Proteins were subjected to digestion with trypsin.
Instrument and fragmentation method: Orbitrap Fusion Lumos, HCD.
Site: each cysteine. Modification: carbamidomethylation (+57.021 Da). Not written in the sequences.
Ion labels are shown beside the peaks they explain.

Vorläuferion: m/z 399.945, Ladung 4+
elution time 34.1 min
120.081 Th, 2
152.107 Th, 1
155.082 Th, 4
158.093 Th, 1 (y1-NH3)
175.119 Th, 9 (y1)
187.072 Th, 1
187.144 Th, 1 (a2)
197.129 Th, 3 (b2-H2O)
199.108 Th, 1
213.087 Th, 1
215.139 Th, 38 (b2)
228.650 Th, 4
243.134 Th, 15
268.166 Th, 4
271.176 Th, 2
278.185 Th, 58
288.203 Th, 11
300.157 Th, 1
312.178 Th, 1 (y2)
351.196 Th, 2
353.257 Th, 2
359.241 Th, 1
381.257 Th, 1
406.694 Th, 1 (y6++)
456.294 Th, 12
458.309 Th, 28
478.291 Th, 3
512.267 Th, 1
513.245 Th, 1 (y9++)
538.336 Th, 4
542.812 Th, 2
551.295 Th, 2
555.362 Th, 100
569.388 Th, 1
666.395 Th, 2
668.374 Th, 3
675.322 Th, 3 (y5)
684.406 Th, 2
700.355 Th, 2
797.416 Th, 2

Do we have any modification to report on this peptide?
No modifications to list.

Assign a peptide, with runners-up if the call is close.
LTPEMAAAHYAEHR
Probability: 0.99

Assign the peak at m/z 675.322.
The signal at m/z 675.322 corresponds to y5, namely the last 5 residues (YAEHR), charge 1+.

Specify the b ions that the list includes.
b2.

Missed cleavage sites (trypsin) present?
Count: 0.